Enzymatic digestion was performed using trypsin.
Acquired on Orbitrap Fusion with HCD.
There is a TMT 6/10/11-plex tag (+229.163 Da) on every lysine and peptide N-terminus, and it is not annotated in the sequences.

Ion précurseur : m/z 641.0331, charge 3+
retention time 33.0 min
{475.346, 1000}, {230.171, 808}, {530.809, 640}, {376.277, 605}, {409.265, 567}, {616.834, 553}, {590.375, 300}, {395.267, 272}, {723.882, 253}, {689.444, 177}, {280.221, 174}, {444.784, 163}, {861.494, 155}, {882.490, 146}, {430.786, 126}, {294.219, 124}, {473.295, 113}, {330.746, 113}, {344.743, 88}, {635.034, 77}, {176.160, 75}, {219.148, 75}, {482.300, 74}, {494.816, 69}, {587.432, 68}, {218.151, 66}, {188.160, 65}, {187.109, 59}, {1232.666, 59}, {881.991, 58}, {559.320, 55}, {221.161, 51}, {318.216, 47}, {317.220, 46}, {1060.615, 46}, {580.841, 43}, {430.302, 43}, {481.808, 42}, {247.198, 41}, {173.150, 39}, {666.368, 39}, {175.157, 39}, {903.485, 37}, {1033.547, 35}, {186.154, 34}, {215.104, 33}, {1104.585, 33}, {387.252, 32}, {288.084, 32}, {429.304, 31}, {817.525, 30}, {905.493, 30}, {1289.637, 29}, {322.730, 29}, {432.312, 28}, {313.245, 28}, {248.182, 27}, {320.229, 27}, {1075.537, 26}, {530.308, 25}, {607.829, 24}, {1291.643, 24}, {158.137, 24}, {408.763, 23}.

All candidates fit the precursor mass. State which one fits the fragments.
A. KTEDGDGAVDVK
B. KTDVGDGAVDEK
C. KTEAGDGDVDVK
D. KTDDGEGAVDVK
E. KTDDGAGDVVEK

Result: C, KTEAGDGDVDVK.

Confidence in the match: 99%
Annotation:
mz,ion
376.28,y1+
475.35,y2+
590.38,y3+
689.44,y4+
861.49,y6+
1033.55,y8+
1104.59,y9+
587.43,b1+
294.22,b1++
344.74,b2++
817.53,b3+
409.27,b3++
444.78,b4++
473.30,b5++
1060.62,b6+
530.81,b6++
559.32,b7++
1232.67,b8+
616.83,b8++
666.37,b9++
723.88,b10++
607.83,b8-H2O++
635.03,precursor-H2O+++
187.11,DV-CO internal
215.10,DV internal
288.08,DGD internal
230.17,tag ion